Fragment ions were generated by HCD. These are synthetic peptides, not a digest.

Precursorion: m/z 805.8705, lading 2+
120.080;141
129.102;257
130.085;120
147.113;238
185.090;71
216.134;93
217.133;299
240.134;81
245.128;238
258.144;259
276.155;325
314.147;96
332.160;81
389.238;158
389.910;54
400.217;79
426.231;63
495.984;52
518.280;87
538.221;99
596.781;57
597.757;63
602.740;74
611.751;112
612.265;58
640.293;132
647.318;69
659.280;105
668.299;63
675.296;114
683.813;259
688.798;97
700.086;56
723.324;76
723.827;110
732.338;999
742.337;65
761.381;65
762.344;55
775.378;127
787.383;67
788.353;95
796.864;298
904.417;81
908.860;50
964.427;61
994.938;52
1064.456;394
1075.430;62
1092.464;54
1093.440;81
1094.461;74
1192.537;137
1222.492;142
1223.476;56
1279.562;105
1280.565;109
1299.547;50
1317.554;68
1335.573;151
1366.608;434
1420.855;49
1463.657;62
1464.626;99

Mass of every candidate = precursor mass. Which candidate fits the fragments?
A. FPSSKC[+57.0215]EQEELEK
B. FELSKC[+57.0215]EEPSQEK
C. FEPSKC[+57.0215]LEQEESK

Candidate A. Matched b and y ion counts: 24 for A, 7 for B and 4 for C.

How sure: high
Ion assignments: y1 147.113, y2 276.155, y3 389.238, y4 518.280, y5 647.318, y6 775.378, y7 904.417, y8 1064.456, y9 1192.537, y9++ 596.781, y10 1279.562, y10++ 640.293, y11 1366.608, y11++ 683.813, y12 1463.657, y12++ 732.338, b2 245.128, b3 332.160, b8 964.427, b10 1222.492, b10++ 611.751, b11 1335.573, b11++ 668.299, b12 1464.626, y1-H2O 129.102, y1-NH3 130.085, y2-H2O 258.144, y11-NH3++ 675.296, y12-H2O++ 723.324, b3-H2O 314.147, b9-H2O++ 538.221, b10-H2O++ 602.740, b11-H2O 1317.554, b11-H2O++ 659.280, b12-H2O++ 723.827, a2 217.133, precursor-H2O++ 796.864, internal PS 185.090, internal SK 216.134, internal PSSK 400.217, Imm-F 120.080, y10 iso1 1280.565